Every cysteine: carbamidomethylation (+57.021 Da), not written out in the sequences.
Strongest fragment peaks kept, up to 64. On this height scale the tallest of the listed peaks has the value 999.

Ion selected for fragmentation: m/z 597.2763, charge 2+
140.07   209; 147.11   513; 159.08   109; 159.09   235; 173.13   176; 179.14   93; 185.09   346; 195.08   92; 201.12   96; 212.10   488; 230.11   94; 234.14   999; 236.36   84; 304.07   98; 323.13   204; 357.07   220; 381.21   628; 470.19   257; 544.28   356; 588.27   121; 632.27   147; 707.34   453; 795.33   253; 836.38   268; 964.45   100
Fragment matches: y1 147.11 | y2 234.14 | y3 381.21 | y4 544.28 | y5 707.34 | y6 836.38 | b2 230.11 | b2-H2O 212.10 | b4-NH3 470.19 | b5-H2O 632.27 | b6-H2O 795.33 | precursor-H2O++ 588.27
Best match: QTQEYYFSK, 99%
Chemical formula: C55H76N12O18 | Calculated monoisotopic mass: 1192.5401 Da | Protein: 4Fe-4S ferredoxin-type domain-containing protein (cid-1, Q09409) | Residues: 135-143 | Organism: Caenorhabditis elegans | Measured neutral mass: 1192.538 Da

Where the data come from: The sample was taken from Caenorhabditis elegans. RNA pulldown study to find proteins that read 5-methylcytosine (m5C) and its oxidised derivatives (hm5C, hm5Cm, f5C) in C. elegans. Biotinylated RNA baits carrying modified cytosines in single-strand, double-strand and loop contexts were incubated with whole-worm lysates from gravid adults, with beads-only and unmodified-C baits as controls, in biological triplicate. Conditions of this sample: material: whole worm lysate, RNA bait pulldown; time: gravid adult; medium: NGM plates with E. coli HB101. Peptides were generated by digestion with trypsin. MS/MS acquired on Q Exactive. Multiply charged fragments may be listed at their singly charged m/z, since the data were charge-deconvoluted.